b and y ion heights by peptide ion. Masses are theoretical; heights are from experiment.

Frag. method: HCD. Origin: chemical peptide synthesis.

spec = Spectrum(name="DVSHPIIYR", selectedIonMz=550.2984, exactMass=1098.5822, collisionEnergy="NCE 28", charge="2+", ms2=[(175.119, 40, "y1"), (215.103, 40, "b2"), (302.135, 10, "b3"), (331.205, 20, "y5++"), (338.182, 20, "y2"), (399.735, 150, "y6++"), (439.194, 130, "b4"), (443.251, 150, "y7++"), (451.266, 30, "y3"), (492.785, 40, "y8++"), (564.350, 40, "y4"), (649.330, 10, "b6"), (661.403, 1000, "y5"), (762.414, 10, "b7"), (798.462, 70, "y6"), (885.494, 140, "y7"), (925.478, 10, "b8")])

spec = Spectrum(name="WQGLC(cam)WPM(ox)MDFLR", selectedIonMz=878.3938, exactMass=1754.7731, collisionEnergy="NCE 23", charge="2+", ms2=[(175.119, 50, "y1"), (288.203, 30, "y2"), (315.145, 390, "b2"), (372.167, 150, "b3"), (435.271, 90, "y3"), (485.251, 150, "b4"), (550.298, 70, "y4"), (556.257, 20, "y8++"), (636.272, 40, "y9++"), (645.281, 120, "b5"), (681.339, 40, "y5"), (721.325, 70, "y11++"), (785.354, 160, "y12++"), (828.374, 30, "y6"), (831.361, 190, "b6"), (925.427, 1000, "y7"), (928.413, 10, "b7"), (1075.449, 10, "b8"), (1111.506, 370, "y8"), (1206.489, 20, "b9"), (1271.537, 460, "y9"), (1321.516, 50, "b10"), (1384.621, 80, "y10"), (1441.642, 810, "y11"), (1468.585, 10, "b11"), (1569.701, 10, "y12"), (1581.669, 30, "b12")])

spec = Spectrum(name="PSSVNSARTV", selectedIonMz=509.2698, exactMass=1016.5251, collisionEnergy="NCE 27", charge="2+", ms2=[(185.092, 380, "b2"), (219.134, 30, "y2"), (272.124, 170, "b3"), (324.177, 10, "y6++"), (371.193, 90, "b4"), (375.235, 50, "y3"), (400.206, 50, "b8++"), (446.272, 130, "y4"), (450.730, 80, "b9++"), (460.743, 10, "y9++"), (485.235, 40, "b5"), (533.304, 290, "y5"), (647.347, 810, "y6"), (746.416, 280, "y7"), (799.406, 20, "b8"), (833.448, 970, "y8"), (920.480, 1000, "y9")])

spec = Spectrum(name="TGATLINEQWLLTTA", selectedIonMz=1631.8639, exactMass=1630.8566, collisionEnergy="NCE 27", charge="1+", ms2=[(444.245, 595, "b5"), (557.329, 881, "b6"), (800.415, 762, "b8"), (928.473, 738, "b9"), (1114.553, 1000, "b10"), (1227.637, 833, "b11")])

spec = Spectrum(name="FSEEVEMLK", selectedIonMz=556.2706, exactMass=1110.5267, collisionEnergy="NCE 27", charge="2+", ms2=[(147.113, 130, "y1"), (235.108, 470, "b2"), (260.197, 100, "y2"), (310.178, 10, "y5++"), (364.150, 40, "b3"), (391.237, 160, "y3"), (439.220, 20, "y7++"), (482.736, 40, "y8++"), (493.193, 70, "b4"), (520.280, 220, "y4"), (592.261, 20, "b5"), (619.348, 280, "y5"), (721.304, 30, "b6"), (748.391, 420, "y6"), (852.344, 10, "b7"), (877.434, 1000, "y7"), (964.466, 930, "y8")])

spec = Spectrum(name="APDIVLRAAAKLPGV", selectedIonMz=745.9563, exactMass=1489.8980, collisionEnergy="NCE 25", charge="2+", ms2=[(272.160, 1000, "y3"), (284.124, 10, "b3"), (385.245, 180, "y4"), (397.208, 10, "b4"), (496.277, 20, "b5"), (513.340, 40, "y5"), (553.838, 140, "b11++"), (584.377, 20, "y6"), (604.398, 80, "y12++"), (610.380, 630, "b12++"), (658.906, 80, "b13++"), (661.911, 30, "y13++"), (687.417, 50, "b14++"), (710.438, 30, "y14++"), (765.462, 10, "b7"), (882.552, 10, "y9"), (907.536, 50, "b9"), (978.573, 60, "b10"), (1094.704, 20, "y11"), (1106.668, 180, "b11"), (1219.752, 600, "b12")])

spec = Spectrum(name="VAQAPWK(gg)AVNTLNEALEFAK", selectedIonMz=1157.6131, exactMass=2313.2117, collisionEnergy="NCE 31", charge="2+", ms2=[(171.113, 50, "b2"), (218.150, 50, "y2"), (299.171, 410, "b3"), (365.218, 150, "y3"), (370.208, 220, "b4"), (467.261, 50, "b5"), (494.261, 130, "y4"), (607.345, 70, "y5"), (653.341, 40, "b6"), (678.382, 90, "y6"), (697.383, 50, "b12++"), (807.425, 60, "y7"), (831.446, 60, "y14++"), (895.478, 150, "b7"), (921.468, 160, "y8"), (924.486, 40, "y15++"), (966.516, 70, "b8"), (973.013, 1000, "y16++"), (1008.531, 280, "y17++"), (1034.552, 80, "y9"), (1065.584, 80, "b9"), (1072.560, 30, "y18++"), (1108.079, 40, "y19++"), (1135.599, 140, "y10"), (1249.642, 330, "y11"), (1348.711, 200, "y12"), (1419.748, 290, "y13"), (1661.886, 60, "y14"), (1945.018, 130, "y16")])

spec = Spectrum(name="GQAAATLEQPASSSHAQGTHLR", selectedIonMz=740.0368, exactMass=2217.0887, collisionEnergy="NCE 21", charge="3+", ms2=[(186.087, 217, "b2"), (257.124, 217, "b3"), (328.162, 174, "b4"), (399.199, 174, "b5"), (500.246, 87, "b6"), (613.330, 130, "b7"), (674.839, 348, "y13++"), (738.869, 239, "y14++"), (742.373, 65, "b8"), (803.390, 761, "y15++"), (859.932, 500, "y16++"), (870.432, 65, "b9"), (910.456, 1000, "y17++"), (945.974, 804, "y18++"), (981.493, 587, "y19++"), (1017.012, 609, "y20++")])

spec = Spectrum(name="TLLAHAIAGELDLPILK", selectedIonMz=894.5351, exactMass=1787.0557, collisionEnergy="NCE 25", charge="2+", ms2=[(215.139, 143, "b2"), (260.197, 286, "y2"), (328.223, 286, "b3"), (470.334, 1000, "y4"), (536.319, 571, "b5"), (583.418, 714, "y5"), (607.356, 857, "b6"), (695.409, 714, "y13++"), (720.440, 714, "b7"), (730.927, 286, "y14++"), (787.469, 286, "y15++"), (791.477, 571, "b8"), (997.593, 714, "y9"), (1068.630, 714, "y10"), (1181.714, 571, "y11"), (1205.652, 571, "b12"), (1252.751, 571, "y12"), (1318.737, 428, "b13"), (1389.810, 143, "y13")])

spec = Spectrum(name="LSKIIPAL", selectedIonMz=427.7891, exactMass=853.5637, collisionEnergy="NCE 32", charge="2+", ms2=[(132.102, 980, "y1"), (201.123, 100, "b2"), (203.139, 260, "y2"), (300.192, 820, "y3"), (326.723, 80, "b6++"), (329.218, 350, "b3"), (413.276, 110, "y4"), (442.302, 1000, "b4"), (555.386, 560, "b5"), (652.439, 40, "b6"), (654.455, 70, "y6"), (723.476, 290, "b7"), (741.487, 160, "y7")])

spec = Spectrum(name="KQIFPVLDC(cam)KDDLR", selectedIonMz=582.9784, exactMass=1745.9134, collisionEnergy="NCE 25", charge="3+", ms2=[(175.119, 40, "y1"), (257.161, 60, "b2"), (288.203, 1000, "y2"), (307.687, 50, "b5++"), (323.680, 20, "y5++"), (370.245, 70, "b3"), (403.230, 50, "y3"), (403.695, 520, "y6++"), (461.208, 70, "y7++"), (517.313, 130, "b4"), (517.750, 70, "y8++"), (518.257, 90, "y4"), (567.285, 20, "y9++"), (614.366, 10, "b5"), (615.339, 10, "b10++"), (615.811, 360, "y10++"), (646.352, 50, "y5"), (672.853, 30, "b11++"), (689.345, 270, "y11++"), (713.434, 110, "b6"), (730.366, 830, "b12++"), (745.887, 350, "y12++"), (786.908, 10, "b13++"), (806.383, 50, "y6"), (809.917, 400, "y13++"), (826.519, 30, "b7"), (921.409, 80, "y7"), (941.545, 120, "b8"), (1034.494, 40, "y8"), (1230.615, 40, "y10"), (1377.683, 20, "y11")])

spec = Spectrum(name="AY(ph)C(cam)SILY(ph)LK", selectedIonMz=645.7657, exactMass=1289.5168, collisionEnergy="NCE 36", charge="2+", ms2=[(147.113, 420, "y1"), (260.197, 330, "y2"), (315.074, 1000, "b2"), (475.105, 110, "b3"), (503.227, 790, "y3"), (616.311, 760, "y4"), (729.395, 270, "y5"), (816.427, 380, "y6"), (976.457, 110, "y7")])

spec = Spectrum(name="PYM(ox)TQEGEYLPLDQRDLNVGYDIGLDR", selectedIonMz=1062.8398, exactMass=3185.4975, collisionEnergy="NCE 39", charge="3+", ms2=[(175.119, 730, "y1"), (261.123, 550, "b2"), (290.146, 50, "y2"), (403.230, 30, "y3"), (408.159, 280, "b3"), (460.251, 130, "y4"), (509.206, 40, "b4"), (573.336, 1000, "y5"), (637.265, 10, "b5"), (688.362, 70, "y6"), (753.389, 30, "y13++"), (817.418, 400, "y14++"), (851.426, 30, "y7"), (874.932, 20, "y15++"), (908.447, 130, "y8"), (980.000, 120, "y17++"), (1007.516, 80, "y9"), (1036.542, 40, "y18++"), (1118.074, 40, "y19++"), (1121.559, 60, "y10"), (1211.106, 50, "y21++"), (1234.643, 120, "y11"), (1275.627, 20, "y22++"), (1349.670, 60, "y12"), (1390.180, 10, "y24++")])